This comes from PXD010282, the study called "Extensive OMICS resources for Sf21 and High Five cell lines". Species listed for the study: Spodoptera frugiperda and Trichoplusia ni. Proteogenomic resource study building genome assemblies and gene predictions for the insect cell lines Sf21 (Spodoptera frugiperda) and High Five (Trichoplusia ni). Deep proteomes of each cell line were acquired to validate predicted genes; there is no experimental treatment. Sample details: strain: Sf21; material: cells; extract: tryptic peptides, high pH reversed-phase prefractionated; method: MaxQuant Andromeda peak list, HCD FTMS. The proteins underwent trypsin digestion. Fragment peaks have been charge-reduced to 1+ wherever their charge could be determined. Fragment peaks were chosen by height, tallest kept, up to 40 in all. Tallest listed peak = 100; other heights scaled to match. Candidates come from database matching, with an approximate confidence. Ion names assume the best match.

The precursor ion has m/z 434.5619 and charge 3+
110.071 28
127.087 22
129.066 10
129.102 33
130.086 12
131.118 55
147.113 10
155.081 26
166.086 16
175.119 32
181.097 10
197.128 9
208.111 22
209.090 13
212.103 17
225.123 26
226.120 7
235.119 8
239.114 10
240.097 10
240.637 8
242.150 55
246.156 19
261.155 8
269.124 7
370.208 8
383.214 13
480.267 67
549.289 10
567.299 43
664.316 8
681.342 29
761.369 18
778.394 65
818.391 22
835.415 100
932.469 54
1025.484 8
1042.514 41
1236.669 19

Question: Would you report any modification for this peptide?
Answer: No reportable modification.

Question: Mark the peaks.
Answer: y8 (835.415), y4 (480.267), y7 (778.394), b2 (242.150), y9 (932.469), y5 (567.299), y10-H2O (1042.514), y1 (175.119), y6 (681.342), imm(H) (110.071), b2-NH3 (225.123), PG internal (155.081), PG-CO internal (127.087), y8-NH3 (818.391), y2 (246.156), y7-NH3 (761.369), PN internal (212.103), y3 (383.214), y5-H2O (549.289), y4^2 (240.637), y6-NH3 (664.316), b3 (370.208), PH internal (235.119), GPN internal (269.124), QP internal (226.120)

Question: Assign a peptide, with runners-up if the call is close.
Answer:
1. LQQPGPNSPHAR | 0.99